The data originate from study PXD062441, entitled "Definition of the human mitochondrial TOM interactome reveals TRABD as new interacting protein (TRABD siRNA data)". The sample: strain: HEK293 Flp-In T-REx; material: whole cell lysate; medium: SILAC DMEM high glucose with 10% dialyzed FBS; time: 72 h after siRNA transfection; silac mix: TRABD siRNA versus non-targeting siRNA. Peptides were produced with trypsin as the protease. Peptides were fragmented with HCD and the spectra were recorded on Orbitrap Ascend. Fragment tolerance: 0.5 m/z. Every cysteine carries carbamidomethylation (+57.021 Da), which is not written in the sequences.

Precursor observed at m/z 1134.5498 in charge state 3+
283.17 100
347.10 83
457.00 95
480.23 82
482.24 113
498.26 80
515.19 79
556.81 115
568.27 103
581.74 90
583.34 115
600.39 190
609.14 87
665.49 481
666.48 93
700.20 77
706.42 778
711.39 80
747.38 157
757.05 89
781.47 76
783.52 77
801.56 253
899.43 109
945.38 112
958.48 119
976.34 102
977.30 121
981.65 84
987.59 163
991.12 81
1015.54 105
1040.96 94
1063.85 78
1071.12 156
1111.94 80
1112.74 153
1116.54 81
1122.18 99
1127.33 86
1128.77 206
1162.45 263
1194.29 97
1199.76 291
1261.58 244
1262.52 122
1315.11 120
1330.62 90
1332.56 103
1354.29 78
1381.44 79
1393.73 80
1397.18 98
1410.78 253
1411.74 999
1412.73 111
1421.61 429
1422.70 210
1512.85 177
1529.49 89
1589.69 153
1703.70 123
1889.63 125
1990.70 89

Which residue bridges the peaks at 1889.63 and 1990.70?
That is a gap of 101.07, so it matches threonine (T) (residue mass 101.05).

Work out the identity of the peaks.
568.27: y6 | 665.49: y7 +P | 801.56: y8 +K[Label:13C(6)15N(2)] | 1015.54: y10 +TI | 1112.74: y11 +P | 556.81: y11^2+ | 1199.76: y12 +S | 600.39: y12^2+ | 1411.74: y14 +PD | 706.42: y14^2+ | 1512.85: y15 +T | 757.05: y15^2+ | 991.12: y19^2+ | 1071.12: y20^2+ +C | 1332.56: y25^2+ | 1397.18: y26^2+ +E | 347.10: b3 +AFQ | 609.14: b5 +YV | 976.34: b8 +ETH | 1162.45: b10 +GE | 581.74: b10^2+ | 1261.58: b11 +V | 1421.61: b12 +C | 711.39: b12^2+ | 1589.69: b14 +PA | 1703.70: b15 +N | 1889.63: b16 +W | 945.38: b16^2+ | 1990.70: b17 +T | 1194.29: b21^2+ | 783.52: y8-18 | 958.48: b8-18 | 482.24: a4 | 1128.77: parent-18^3+ | 666.48: y7 M+1 | 1262.52: b11 M+1 | 1412.73: y14 M+1 | 1422.70: b12 M+1

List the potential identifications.
AFQYVETHGEVCPANWTPDSPTIK[Label:13C(6)15N(2)]PSPAASK[Label:13C(6)15N(2)]
Estimated confidence: near certain

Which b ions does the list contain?
b3, b5, b8, b10, b11, b12, b14, b15, b16, b17 and b21.

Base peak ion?
m/z 1411.74, ion y14, the last 14 residues (PDSPTIKPSPAASK), charge 1+.

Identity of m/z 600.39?
Ion y12^2+ is the peak at m/z 600.39: the last 12 residues (SPTIKPSPAASK), charge 2+.

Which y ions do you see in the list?
y6, y7, y8, y10, y11, y12, y14, y15, y19, y20, y25 and y26.